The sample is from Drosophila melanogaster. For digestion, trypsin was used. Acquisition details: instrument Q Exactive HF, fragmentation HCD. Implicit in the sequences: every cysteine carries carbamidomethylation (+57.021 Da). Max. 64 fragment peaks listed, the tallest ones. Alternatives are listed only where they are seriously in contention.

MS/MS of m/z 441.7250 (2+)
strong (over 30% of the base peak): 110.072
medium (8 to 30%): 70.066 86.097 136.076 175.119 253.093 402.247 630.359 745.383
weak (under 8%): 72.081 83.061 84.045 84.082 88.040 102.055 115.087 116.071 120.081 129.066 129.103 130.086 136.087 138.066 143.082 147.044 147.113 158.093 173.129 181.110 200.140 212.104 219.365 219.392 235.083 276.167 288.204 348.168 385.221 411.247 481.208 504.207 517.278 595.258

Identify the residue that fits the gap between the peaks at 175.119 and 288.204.
Gap of 113.085 observed, consistent with residue mass 113.084 for leucine or isoleucine (L/I).

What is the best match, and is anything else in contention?
HDLDNLR
Certainty: firm
Not ruled out: nothing close

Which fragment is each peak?
110.072  Imm-H
253.093  b2
175.119  y1
630.359  y5
402.247  y3
86.097  Imm-L/I
745.383  y6
517.278  y4
348.168  b3-H2O
158.093  y1-NH3
481.208  b4
235.083  b2-H2O
595.258  b5
88.040  Imm-D
385.221  y3-NH3
288.204  y2